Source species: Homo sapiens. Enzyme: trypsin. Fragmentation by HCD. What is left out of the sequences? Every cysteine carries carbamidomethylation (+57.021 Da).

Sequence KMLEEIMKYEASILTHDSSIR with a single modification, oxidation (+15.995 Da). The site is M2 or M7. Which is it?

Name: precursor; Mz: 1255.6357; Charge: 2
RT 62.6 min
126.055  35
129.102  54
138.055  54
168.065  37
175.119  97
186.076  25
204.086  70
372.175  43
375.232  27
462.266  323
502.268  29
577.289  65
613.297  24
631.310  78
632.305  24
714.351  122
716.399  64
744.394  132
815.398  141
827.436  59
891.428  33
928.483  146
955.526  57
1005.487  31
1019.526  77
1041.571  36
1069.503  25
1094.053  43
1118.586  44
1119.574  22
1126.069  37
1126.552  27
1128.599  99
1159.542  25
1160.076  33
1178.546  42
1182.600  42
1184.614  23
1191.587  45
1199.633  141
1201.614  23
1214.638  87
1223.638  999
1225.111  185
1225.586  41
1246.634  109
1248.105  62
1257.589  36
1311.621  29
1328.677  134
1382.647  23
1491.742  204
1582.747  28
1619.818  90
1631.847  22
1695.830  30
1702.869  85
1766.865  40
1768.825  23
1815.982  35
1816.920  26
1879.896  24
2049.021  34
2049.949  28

A fit to b(5) at 631.310, b(6) at 744.394 and y(15) at 1766.865 is obtained with M7 and not with M2. The site of modification is M7; the peptide is KMLEEIM[Oxidation]KYEASILTHDSSIR.

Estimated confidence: 99%
What each peak is: 175.119 = y(1), 375.232 = y(3), 462.266 = y(4), 577.289 = y(5), 714.351 = y(6), 815.398 = y(7), 928.483 = y(8), 1041.571 = y(9), 1128.599 = y(10), 1199.633 = y(11), 1328.677 = y(12), 1491.742 = y(13), 1766.865 = y(15), 1126.069 = y(19)^2, 1191.587 = y(20)^2, 502.268 = b(4), 631.310 = b(5), 744.394 = b(6), 891.428 = b(7), 1019.526 = b(8), 1182.600 = b(9), 1311.621 = b(10), 1702.869 = y(15)-CH4SO, 613.297 = b(5)-H2O, 827.436 = b(7)-CH4SO, 955.526 = b(8)-CH4SO, 1118.586 = b(9)-CH4SO, 716.399 = a(6), 1223.638 = prec-CH4SO^2, 1246.634 = prec-H2O^2, 372.175 = int LEE